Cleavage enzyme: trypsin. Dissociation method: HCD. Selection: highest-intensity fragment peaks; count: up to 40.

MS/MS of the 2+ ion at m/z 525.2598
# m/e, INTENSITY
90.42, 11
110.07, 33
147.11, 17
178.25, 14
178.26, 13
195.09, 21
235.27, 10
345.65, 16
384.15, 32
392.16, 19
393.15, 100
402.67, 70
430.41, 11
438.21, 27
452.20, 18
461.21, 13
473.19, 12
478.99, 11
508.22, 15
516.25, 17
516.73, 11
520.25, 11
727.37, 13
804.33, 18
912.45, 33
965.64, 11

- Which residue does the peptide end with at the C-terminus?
  K, lysine.

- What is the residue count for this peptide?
  9 residues.

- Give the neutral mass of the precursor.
  1048.505 Da; that is (m/z − 1.00728) times 2.

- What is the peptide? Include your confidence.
  HGQTEHNVK 0.99

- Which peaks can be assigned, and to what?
  imm H (110.07), y_1 (147.11), b_2 (195.09), b_6++ (345.65), b_7++ (402.67), b_8++ (452.20), precursor-H2O++ (516.25), y_6 (727.37), b_7 (804.33), y_8 (912.45)

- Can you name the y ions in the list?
  y1, y6 and y8.

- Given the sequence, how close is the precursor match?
  m/z calculated: 525.2598. Resulting error: 0.0 ppm.

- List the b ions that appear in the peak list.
  b2, b6, b7 and b8.